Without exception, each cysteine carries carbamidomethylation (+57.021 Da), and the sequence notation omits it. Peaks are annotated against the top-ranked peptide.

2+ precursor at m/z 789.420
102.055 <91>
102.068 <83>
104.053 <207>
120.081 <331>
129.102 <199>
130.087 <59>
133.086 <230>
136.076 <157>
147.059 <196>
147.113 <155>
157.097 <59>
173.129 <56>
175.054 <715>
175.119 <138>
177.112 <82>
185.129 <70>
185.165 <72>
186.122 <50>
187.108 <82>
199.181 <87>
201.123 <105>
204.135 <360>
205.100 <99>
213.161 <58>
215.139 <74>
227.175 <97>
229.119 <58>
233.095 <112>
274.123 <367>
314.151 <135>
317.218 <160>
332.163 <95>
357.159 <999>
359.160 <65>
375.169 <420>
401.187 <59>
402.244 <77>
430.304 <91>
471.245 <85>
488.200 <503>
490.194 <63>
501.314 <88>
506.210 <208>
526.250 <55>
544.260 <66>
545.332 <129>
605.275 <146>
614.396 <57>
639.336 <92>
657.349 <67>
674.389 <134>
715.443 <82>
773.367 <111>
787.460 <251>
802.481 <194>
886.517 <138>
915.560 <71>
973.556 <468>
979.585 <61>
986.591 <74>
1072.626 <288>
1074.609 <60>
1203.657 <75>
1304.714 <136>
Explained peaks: y1 +K = 147.113, y2 +G = 204.135, y3 +I = 317.218, y4 +L = 430.304, y5 +D = 545.332, y7 +LE = 787.460, y8 +V = 886.517, y9 +S = 973.556, y10 +V = 1072.626, y11 +M = 1203.657, y12 +T = 1304.714, b1 +(+43.01)-M = 175.054, b2 +V = 274.123, b3 +T = 375.169, b4 +M = 506.210, b5 +V = 605.275, y1-H2O = 129.102, y1-NH3 = 130.087, y2-H2O = 186.122, y2-NH3 = 187.108, y6-NH3 = 657.349, b3-H2O = 357.159, b4-H2O = 488.200, b7-H2O = 773.367, a1 = 147.059, internal VT-CO = 173.129, internal VL-CO = 185.165, internal LI-CO = 199.181, internal VT = 201.123, internal TM-CO = 205.100, internal VL = 213.161, internal LI = 227.175, internal DL = 229.119, internal TM = 233.095, internal VTM-H2O = 314.151, internal VTM = 332.163, internal LEDL = 471.245, imm. E = 102.055, imm. M = 104.053
Likeliest peptide: (+43.01)-MVTMVSVLEDLIGK, probability 0.99
Modifications: carbamylation on the N-terminus
Molecular formula: C68H120N16O22S2
Share of listed intensity explained: 75%
Bond coverage: 12 of 13
From protein: CDK5 regulatory subunit-associated protein 3 (CDK5RAP3, Q96JB5)
Taxon: Homo sapiens
Order taken from the database: L8-E9

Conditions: The origin of the sample is Homo sapiens. Conditions of this sample: material: cell line; strain: KURAMOCHI. The digestion used trypsin. The fragments were produced by HCD.